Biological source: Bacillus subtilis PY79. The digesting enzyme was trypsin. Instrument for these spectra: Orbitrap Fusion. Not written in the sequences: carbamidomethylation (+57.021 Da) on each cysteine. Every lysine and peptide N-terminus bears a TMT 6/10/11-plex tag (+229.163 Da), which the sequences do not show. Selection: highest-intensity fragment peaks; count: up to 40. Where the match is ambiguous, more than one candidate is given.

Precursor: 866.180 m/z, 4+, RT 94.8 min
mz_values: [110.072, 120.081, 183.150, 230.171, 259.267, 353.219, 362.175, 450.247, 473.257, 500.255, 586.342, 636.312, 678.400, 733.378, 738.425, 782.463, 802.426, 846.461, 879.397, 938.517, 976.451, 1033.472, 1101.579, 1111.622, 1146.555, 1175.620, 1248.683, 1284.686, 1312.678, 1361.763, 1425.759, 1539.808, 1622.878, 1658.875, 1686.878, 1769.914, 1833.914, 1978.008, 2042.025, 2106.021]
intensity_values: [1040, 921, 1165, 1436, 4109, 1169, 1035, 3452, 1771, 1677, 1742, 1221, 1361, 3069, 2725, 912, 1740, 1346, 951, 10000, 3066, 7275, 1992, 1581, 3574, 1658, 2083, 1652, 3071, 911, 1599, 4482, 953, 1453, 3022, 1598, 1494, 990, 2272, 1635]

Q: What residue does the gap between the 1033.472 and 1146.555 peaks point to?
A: Between the peaks lies a gap of 113.083, matching leucine or isoleucine (L/I), for which the residue mass is 113.084.

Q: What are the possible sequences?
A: AGDLM[Oxidation]IITDHINFM[Oxidation]GTNPLIGPNEADFGAR, probability 99%

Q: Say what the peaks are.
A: 1033.472 y10; 1539.808 b12; 1146.555 y11; 450.247 y4; 1312.678 b10; 733.378 b5; 976.451 y9; 1686.878 b13; 2042.025 b17-CH4SO; 1248.683 b10-CH4SO; 473.257 b3; 586.342 b4; 1175.620 b9; 1284.686 a10; 2106.021 b17; 1425.759 b11; 1769.914 b14-CH4SO; 1111.622 b9-CH4SO; 1833.914 b14; 1658.875 a13; 230.171 cleaved tag; 846.461 b6; 636.312 y6; 110.072 Imm-H; 1622.878 b13-CH4SO; 879.397 y8; 120.081 Imm-F; 782.463 b6-CH4SO; 1361.763 b11-CH4SO

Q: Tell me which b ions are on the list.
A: b3, b4, b5, b6, b9, b10, b11, b12, b13, b14 and b17.

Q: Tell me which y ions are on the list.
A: y4, y6, y8, y9, y10 and y11.

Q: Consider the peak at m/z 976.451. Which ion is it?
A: m/z 976.451: y9, the last 9 residues (PNEADFGAR), charge 1+.